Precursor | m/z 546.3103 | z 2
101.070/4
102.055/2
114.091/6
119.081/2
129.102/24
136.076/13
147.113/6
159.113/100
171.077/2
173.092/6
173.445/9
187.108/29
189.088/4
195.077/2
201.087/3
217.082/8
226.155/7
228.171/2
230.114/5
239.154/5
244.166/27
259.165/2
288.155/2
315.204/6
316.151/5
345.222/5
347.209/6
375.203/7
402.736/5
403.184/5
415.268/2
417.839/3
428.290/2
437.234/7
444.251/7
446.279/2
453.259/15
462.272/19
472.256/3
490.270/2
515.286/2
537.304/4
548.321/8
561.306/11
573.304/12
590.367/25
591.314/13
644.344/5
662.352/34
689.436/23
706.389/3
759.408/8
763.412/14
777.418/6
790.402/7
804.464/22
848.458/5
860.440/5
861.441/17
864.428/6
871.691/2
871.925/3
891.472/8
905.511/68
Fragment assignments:
159.113	a2
905.511	y8
187.108	b2
244.166	y2
590.367	y5
129.102	y1-H2O
689.436	y6
804.464	y7
462.272	y4
453.259	y8²⁺
759.408	b7-H2O
217.082	internal TD
226.155	y2-H2O
444.251	y8-H2O²⁺
777.418	b7
147.113	y1
315.204	y3
347.209	internal KFA
848.458	b8
316.151	internal VTD
403.184	b4
345.222	y6²⁺
402.736	y7²⁺
537.304	parent-H2O²⁺
189.088	internal TD-CO
490.270	internal DVKF
288.155	b3
446.279	internal VKFA
228.171	internal VK
Putative peptide: SVTDVKFAPK
How sure: 0.99
Close rivals: none in contention
Modifications: none; Molecular formula: C50H82N12O15; Calculated monoisotopic mass: 1090.6023 Da; Cleavages seen: 8 of 9; Source protein: Nucleoporin SEH1 (SEH1L, Q96EE3); Organism: Homo sapiens; Neutral mass: 1090.606 Da; Stretches of unproven order: S1-V2

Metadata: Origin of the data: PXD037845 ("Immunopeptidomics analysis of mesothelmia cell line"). Source species: Homo sapiens. Cryomilled cells lysed in IGEPAL buffer; HLA-I complexes captured with W6/32 antibody, eluted with 10% acetic acid, RP-HPLC fractionated into 48 fractions concatenated to 10; nanoLC C18 Orbitrap Fusion DDA, HCD, no enzyme. Enzyme: none (no digestion step). MS instrument: Orbitrap Fusion.